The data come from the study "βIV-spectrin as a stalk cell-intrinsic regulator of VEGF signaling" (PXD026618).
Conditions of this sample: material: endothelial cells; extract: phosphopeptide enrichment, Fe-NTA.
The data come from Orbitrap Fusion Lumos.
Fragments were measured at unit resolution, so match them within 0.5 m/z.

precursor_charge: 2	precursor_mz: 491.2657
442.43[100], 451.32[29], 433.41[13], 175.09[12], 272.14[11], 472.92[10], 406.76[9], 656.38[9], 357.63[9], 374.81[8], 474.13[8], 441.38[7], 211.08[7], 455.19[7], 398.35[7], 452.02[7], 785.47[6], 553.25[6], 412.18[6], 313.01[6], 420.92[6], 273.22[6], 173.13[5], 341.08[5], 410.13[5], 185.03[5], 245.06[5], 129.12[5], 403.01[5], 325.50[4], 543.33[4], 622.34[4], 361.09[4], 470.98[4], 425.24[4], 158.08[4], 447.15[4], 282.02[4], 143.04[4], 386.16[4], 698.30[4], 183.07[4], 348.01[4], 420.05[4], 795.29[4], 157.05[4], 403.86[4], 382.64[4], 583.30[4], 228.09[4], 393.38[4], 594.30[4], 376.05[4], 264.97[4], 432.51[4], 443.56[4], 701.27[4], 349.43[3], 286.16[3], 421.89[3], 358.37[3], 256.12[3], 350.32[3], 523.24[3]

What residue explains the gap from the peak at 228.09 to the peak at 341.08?
Here the gap is 112.99, a match for leucine or isoleucine (L/I) with its residue mass of 113.08.

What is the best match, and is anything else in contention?
ARLS[+79.9663]LVSR (99%)

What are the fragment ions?
- precursor-H3PO4²⁺, 442.43
- y1, 175.09
- y5-H3PO4²⁺, 272.14
- y7-H3PO4²⁺, 406.76
- y6-H3PO4, 656.38
- b2-NH3, 211.08
- b3, 341.08
- b4-H3PO4, 410.13
- y2-NH3, 245.06
- y5-H3PO4, 543.33
- b6-H3PO4, 622.34
- y3, 361.09
- b2, 228.09
- b5-H3PO4, 523.24